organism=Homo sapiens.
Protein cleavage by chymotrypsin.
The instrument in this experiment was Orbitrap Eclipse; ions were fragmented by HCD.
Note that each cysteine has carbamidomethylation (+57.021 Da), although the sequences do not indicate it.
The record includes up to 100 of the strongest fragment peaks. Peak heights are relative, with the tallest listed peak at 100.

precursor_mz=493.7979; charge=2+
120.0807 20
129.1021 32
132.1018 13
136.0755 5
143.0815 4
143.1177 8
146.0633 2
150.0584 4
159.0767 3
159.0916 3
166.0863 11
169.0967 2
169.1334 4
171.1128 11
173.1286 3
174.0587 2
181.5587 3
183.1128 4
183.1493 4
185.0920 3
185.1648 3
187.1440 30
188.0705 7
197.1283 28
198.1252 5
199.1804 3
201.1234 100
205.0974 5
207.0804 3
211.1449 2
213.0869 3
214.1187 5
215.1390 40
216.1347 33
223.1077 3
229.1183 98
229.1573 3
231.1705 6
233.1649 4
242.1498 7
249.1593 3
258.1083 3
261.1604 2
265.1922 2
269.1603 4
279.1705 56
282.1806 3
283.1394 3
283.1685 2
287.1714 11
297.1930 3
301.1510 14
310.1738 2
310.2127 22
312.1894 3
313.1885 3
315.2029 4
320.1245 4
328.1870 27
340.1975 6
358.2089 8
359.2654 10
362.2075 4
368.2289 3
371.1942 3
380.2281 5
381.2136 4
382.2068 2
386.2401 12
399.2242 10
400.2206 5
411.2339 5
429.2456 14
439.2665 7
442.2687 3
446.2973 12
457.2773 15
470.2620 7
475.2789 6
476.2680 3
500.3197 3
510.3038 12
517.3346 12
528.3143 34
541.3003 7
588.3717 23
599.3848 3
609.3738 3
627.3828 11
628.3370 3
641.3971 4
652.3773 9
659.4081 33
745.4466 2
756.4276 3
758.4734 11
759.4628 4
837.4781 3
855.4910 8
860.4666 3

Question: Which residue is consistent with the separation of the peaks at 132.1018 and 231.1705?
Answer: A residue mass of 99.0684, that of valine (V), matches the observed gap of 99.0687.

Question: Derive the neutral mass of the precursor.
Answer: Subtract 1.00728 from the m/z and multiply the result by 2: 985.581 Da.

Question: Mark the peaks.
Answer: {"132.10": "y1 +L", "231.17": "y2 +V", "359.27": "y3 +K", "446.30": "y4 +S", "517.33": "y5 +A", "588.37": "y6 +A", "659.41": "y7 +A", "758.47": "y8 +V", "229.12": "b2 +DL", "328.19": "b3 +V", "399.22": "b4 +A", "470.26": "b5 +A", "541.30": "b6 +A", "756.43": "b8 +SK", "855.49": "b9 +V", "641.40": "y7-H2O", "310.17": "b3-H2O", "381.21": "b4-H2O", "837.48": "b9-H2O", "201.12": "a2", "442.27": "a5", "214.12": "internal AAA", "242.15": "internal VAA", "269.16": "internal ASK-H2O", "287.17": "internal ASK", "297.19": "internal SKV-H2O", "301.15": "internal AAAS", "313.19": "internal VAAA", "315.20": "internal SKV", "358.21": "internal AASK", "386.24": "internal ASKV"}

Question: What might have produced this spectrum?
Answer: DLVAAASKVL 0.99

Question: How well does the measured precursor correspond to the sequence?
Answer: Expected m/z 493.7977; deviation +0.5 ppm.

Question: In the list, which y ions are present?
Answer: y1, y2, y3, y4, y5, y6, y7 and y8.